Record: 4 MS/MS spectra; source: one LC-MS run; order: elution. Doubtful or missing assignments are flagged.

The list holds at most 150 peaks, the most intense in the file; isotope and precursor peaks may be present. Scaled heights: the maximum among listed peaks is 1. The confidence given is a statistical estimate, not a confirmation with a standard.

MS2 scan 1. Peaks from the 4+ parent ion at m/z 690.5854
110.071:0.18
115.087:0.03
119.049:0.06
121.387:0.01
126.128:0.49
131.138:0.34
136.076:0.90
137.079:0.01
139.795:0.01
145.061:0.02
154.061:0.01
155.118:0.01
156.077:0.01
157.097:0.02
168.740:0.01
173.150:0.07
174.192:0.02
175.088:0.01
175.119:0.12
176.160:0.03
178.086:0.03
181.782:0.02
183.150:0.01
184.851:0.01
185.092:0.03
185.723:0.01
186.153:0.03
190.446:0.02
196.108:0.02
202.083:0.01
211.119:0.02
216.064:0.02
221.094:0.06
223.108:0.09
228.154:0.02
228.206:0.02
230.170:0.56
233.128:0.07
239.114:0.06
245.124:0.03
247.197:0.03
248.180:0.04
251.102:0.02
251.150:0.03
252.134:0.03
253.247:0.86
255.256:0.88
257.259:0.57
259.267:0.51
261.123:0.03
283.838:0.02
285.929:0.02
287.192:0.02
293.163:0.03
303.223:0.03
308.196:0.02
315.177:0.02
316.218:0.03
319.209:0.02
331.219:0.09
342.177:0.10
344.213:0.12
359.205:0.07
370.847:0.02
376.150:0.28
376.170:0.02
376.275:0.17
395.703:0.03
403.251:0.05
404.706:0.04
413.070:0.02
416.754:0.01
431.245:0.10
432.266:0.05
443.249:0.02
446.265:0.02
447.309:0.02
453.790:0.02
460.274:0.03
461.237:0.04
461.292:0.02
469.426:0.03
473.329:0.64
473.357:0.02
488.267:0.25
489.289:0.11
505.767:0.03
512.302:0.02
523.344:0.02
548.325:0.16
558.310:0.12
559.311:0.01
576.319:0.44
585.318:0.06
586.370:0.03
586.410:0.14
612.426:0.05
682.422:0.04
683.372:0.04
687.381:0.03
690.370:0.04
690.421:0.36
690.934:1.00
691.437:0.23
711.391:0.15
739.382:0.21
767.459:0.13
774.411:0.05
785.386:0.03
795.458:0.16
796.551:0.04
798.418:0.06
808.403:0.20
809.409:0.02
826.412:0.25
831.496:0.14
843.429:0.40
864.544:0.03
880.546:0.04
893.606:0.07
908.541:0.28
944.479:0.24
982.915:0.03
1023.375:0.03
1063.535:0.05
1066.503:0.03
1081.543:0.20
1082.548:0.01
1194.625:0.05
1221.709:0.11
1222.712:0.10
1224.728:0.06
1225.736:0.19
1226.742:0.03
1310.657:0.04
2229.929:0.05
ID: [TMT6plex]-TTGSYSYGGSPYDIHTS[Dehydrated]SLSQPSR (highly likely)
Fragment matches:
mz,ion
110.07,H immonium
126.13,reporter ion
131.14,reporter ion
136.08,Y immonium
137.08,Y immonium iso1
175.12,y1
202.08,int GGS
230.17,tag ion
245.12,y2-NH3
303.22,a1
331.22,b1
342.18,y3-NH3
359.21,y3
376.15,int PYD
432.27,b2
461.29,a3
489.29,b3
548.33,a4
558.31,b4-H2O
559.31,b4-H2O iso1
576.32,b4
687.38,y6
711.39,a5
739.38,b5
774.41,y7
785.39,y14^2
798.42,a6
808.40,b6-H2O
809.41,b6-H2O iso1
826.41,b6
843.43,y8
944.48,y9
1063.54,y10-H2O
1081.54,y10
1082.55,y10 iso1
1194.63,y11

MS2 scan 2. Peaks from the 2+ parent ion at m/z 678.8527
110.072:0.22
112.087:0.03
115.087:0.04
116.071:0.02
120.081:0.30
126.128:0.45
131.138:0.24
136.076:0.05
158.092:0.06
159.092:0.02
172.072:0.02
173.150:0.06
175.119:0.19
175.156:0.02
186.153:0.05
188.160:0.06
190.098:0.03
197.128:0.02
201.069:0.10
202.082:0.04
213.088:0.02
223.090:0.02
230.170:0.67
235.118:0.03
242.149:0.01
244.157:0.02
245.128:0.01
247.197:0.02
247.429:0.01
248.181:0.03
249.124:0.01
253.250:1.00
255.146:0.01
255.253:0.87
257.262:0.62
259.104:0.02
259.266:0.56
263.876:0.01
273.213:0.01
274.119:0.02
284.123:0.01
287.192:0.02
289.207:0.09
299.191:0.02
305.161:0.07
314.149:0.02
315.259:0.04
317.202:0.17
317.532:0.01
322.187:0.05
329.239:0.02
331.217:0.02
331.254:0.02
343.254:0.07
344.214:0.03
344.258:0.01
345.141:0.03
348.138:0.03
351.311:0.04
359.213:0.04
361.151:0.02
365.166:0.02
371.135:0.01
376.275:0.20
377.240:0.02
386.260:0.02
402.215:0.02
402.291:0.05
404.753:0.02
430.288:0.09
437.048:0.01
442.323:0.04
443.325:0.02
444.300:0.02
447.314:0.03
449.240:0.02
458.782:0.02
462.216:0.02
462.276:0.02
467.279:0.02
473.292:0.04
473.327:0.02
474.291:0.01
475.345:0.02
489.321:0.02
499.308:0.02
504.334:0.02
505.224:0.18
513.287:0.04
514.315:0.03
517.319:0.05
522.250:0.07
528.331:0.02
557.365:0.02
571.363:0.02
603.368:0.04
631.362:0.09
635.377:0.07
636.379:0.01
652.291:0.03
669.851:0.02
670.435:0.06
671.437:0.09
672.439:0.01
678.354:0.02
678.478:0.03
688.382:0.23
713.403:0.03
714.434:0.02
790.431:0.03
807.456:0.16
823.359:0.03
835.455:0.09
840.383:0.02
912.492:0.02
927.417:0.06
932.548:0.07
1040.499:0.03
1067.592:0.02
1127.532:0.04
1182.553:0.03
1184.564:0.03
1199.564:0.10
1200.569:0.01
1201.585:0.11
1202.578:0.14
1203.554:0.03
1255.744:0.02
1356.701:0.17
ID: [+229.1629]-SISNGFPCFR (highly likely)
Fragment matches:
mz,ion
112.09,R-NH3 immonium
120.08,F immonium
126.13,reporter ion
131.14,reporter ion
158.09,y1-NH3
175.12,y1
230.17,tag ion
259.10,int SNG
289.21,a1
305.16,y2-NH3
317.20,b1
322.19,y2
348.14,int FPC
402.29,a2
430.29,b2
489.32,a3
499.31,b3-H2O
505.22,y4-NH3
517.32,b3
522.25,y4
603.37,a4
631.36,b4
652.29,y5-NH3
669.85,prec-H2O^2
688.38,b5
807.46,a6
823.36,y7-NH3
835.46,b6
840.38,y7
927.42,y8
1040.50,y9
1356.70,prec

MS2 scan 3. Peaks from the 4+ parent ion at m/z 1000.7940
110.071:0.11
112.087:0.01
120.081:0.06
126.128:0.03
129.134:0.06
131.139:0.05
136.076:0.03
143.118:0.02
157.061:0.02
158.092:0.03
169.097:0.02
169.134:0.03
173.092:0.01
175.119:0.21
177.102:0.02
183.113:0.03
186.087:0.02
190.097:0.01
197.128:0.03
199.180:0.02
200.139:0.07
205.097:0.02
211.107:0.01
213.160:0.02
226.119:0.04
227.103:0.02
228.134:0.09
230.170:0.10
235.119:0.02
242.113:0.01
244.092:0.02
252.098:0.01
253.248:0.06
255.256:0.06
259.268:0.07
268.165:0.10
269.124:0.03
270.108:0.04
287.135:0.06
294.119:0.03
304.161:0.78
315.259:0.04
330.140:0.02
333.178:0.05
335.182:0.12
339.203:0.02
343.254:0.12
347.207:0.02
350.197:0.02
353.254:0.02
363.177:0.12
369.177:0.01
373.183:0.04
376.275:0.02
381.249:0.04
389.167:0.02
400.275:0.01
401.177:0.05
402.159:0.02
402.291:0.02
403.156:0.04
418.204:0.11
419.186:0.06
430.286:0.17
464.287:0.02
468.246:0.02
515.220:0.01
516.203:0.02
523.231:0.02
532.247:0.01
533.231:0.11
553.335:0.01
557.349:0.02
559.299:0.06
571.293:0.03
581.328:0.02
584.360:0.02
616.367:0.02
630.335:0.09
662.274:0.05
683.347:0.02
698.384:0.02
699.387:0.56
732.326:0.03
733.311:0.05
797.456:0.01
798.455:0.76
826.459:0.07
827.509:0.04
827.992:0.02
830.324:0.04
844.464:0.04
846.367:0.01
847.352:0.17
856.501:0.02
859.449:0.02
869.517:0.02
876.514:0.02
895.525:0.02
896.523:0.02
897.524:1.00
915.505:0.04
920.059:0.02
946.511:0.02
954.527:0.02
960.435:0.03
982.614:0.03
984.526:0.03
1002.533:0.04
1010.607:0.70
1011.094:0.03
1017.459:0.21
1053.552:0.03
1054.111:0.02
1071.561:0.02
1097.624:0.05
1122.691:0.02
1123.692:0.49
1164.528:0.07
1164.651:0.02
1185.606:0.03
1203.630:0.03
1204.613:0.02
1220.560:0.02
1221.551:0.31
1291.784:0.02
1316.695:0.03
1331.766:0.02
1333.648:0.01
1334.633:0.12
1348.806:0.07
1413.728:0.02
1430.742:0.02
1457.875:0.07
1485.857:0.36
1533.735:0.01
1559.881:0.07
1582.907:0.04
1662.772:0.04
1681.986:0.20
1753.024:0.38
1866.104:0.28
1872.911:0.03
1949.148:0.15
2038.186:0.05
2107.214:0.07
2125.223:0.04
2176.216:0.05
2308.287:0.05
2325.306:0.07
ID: [TMT6plex]-LSPGDVVIIPAGHPVAITASSNLNLLGFGINAENN[Deamidated]ER (highly likely); [TMT6plex]-LSPGDVVIIPAGHPVAITASSNLNLLGFGINAEN[Deamidated]NER (less likely)
The fragments leave the site open.
Fragment matches for the leading candidate:
mz,ion
110.07,H immonium
112.09,R-NH3 immonium
120.08,F immonium
126.13,reporter ion
129.13,reporter ion
131.14,reporter ion
158.09,y1-NH3
169.10,int PA
169.13,int PV-CO
173.09,int TA
175.12,y1
177.10,int GF-CO
186.09,int NA
197.13,int PV
200.14,int NL-CO
205.10,int GF
213.16,int VI
226.12,int PAG
228.13,int NL
230.17,tag ion
235.12,int HP
242.11,int SPG
244.09,int EN
268.17,int PVA
270.11,int PGD
287.14,y2-NH3
304.16,y2
315.26,a1
339.20,int IPAG
343.25,b1
363.18,int PAGH
369.18,int PGDV
381.25,int PVAI
401.18,y3-H2O
402.16,y3-NH3
402.29,a2
419.19,y3
430.29,b2
468.25,int PGDVV
515.22,y4-H2O
516.20,y4-NH3
533.23,y4
553.34,int PVAITA
559.30,int PAGHPV
581.33,int PGDVVI
584.36,b4
662.27,y5
699.39,b5
733.31,y6
798.46,b6
830.32,y7-NH3
847.35,y7
897.52,b7
960.44,y8
982.61,a8
1010.61,b8
1017.46,y9
1054.11,b20-H2O^2
1097.62,b21-H2O^2
1123.69,b9
1164.53,y10
1221.55,y11
1291.78,b11
1334.63,y12
1348.81,b12
1457.88,a13
1485.86,b13
1582.91,b14
1681.99,b15
1753.02,b16
1866.10,b17
1949.15,b18-H2O
2038.19,b19
2107.21,b20-H2O
2125.22,b20
2308.29,b22-H2O

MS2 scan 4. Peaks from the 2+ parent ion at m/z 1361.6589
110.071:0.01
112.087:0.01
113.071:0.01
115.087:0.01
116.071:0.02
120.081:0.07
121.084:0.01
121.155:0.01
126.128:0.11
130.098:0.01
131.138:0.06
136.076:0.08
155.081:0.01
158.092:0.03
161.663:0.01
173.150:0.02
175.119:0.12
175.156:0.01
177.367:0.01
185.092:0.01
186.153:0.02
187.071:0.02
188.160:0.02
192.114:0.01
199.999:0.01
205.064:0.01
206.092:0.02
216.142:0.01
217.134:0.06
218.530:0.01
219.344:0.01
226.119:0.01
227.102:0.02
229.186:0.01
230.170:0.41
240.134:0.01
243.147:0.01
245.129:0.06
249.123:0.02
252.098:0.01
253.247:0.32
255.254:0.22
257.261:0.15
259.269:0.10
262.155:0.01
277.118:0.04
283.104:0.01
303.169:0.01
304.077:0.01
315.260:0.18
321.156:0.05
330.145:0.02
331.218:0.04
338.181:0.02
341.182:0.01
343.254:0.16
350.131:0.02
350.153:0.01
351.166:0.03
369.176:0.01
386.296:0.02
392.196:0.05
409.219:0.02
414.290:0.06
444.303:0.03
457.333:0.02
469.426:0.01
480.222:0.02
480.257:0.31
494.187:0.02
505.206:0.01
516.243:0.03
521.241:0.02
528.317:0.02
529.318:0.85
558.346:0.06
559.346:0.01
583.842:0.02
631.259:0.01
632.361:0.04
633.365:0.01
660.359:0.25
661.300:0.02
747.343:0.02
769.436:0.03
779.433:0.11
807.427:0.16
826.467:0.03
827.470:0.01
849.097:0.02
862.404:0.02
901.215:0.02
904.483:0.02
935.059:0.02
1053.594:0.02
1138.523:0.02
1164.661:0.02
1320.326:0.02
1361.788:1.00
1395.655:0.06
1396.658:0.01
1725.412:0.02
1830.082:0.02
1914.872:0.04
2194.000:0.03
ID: [TMT6plex]-IADMFPFFEGTVFEN[Ammonia-loss]GIDAAYR (more likely than not)
Fragment matches:
mz,ion
112.09,R-NH3 immonium
120.08,F immonium
121.08,F immonium iso1
126.13,reporter ion
131.14,reporter ion
136.08,Y immonium
158.09,y1-NH3
175.12,y1
187.07,int AD
217.13,int FP-CO
230.17,tag ion
245.13,int FP
249.12,int FE-CO
277.12,int FE
315.26,a1
321.16,y2-NH3
338.18,y2
343.25,b1
386.30,a2
392.20,y3-NH3
409.22,y3
414.29,b2
480.26,y4
521.24,int PFFE
529.32,b3
632.36,a4
633.37,a4 iso1
660.36,b4
661.30,y12-NH3^2
779.43,a5
807.43,b5
862.40,y8
904.48,b6
1138.52,y10
1395.66,y13
1396.66,y13 iso1
2194.00,y19

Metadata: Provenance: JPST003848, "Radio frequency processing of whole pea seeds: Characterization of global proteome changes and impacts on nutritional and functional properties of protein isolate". Sample species: Lathyrus oleraceus subsp. oleraceus. Sample conditions: material: seed protein isolate. The peptides come from proteins digested with trypsin. Run on Q Exactive.